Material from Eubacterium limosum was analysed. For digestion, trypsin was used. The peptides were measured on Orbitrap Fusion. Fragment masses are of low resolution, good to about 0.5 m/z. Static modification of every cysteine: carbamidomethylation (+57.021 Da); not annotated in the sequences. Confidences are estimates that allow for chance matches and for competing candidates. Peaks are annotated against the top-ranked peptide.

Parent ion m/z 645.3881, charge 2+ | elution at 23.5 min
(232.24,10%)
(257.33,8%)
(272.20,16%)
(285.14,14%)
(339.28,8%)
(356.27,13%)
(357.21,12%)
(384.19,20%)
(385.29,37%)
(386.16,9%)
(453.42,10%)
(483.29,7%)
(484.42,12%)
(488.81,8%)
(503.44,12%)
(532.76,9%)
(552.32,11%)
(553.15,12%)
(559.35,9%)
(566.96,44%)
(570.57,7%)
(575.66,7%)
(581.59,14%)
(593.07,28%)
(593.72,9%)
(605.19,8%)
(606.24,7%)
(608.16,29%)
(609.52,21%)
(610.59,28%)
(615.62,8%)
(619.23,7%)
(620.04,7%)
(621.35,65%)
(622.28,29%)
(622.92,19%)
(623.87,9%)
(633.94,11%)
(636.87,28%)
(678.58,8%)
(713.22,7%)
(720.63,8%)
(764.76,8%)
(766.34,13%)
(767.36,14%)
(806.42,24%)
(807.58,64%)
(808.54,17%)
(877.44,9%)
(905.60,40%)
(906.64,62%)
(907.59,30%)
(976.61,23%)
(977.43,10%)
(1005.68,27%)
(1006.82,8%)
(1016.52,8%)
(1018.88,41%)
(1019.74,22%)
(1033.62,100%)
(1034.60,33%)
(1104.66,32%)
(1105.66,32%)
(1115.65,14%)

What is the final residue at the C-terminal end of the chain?
R (arginine).

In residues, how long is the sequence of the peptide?
12 residues.

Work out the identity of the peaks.
y5 (621.35); y7 (807.58); y8 (906.64); b9 (905.60); y3 (385.29); y8+i (907.59); y5+i (622.28); y9 (1005.68); b8 (806.42); b4 (384.19); y7+i (808.54); y2 (272.20); b3 (285.14); b11 (1115.65); a4 (356.27); y9(2+) (503.44); y4 (484.42); b6-18 (552.32); y3+i (386.16); a3 (257.33); y6 (720.63); y9+i (1006.82); b5 (483.29); b6 (570.57)

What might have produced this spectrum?
VGQVVSVHVIPR (99%)

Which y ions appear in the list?
y2, y3, y4, y5, y6, y7, y8 and y9.

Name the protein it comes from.
Ethanolamine utilization protein EutM (pduA, A0A0U3FC86), residues 68 to 79.